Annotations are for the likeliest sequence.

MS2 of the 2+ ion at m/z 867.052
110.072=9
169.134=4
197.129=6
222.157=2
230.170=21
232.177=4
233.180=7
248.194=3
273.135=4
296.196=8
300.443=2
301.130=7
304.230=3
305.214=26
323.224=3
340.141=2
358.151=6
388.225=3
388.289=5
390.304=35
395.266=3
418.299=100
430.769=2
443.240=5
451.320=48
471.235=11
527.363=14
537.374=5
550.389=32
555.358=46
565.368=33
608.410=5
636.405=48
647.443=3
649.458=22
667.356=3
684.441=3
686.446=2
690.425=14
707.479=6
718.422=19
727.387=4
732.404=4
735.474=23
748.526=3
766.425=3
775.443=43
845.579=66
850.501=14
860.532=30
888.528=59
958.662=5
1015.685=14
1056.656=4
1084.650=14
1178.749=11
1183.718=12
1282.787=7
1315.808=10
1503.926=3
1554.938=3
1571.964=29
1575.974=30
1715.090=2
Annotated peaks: 451.320 y1 | 550.389 y2 | 649.458 y3 | 748.526 y4 | 845.579 y5 | 958.662 y6 | 1015.685 y7 | 1178.749 y8 | 1315.808 y9 | 418.299 b1 | 555.358 b2 | 718.422 b3 | 775.443 b4 | 888.528 b5 | 1084.650 b7 | 1183.718 b8 | 1282.787 b9 | 390.304 a1 | 527.363 a2 | 690.425 a3 | 860.532 a5 | 1056.656 a7 | 169.134 PV-CO internal | 197.129 PV internal | 273.135 HY-CO internal | 296.196 PVV internal | 301.130 HY internal | 358.151 HYG internal | 395.266 PVVV internal | 471.235 HYGL internal | 110.072 H immonium | 305.214 intact tag
ID: (tmtpro)-LHYGLPVVVK(tmtpro) - 99%
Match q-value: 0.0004 | Species: Homo sapiens | Order not fixed by the main ion series: none

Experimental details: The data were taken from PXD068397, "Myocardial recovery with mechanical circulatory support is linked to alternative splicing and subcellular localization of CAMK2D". organism=Homo sapiens. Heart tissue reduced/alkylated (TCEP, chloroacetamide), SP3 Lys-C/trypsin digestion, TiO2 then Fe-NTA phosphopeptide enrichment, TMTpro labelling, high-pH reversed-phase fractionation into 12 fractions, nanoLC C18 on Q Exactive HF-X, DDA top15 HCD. Proteins were cut into peptides with trypsin. Acquisition was done on Q Exactive HF-X. Fragment peaks have been charge-reduced to 1+ wherever their charge could be determined.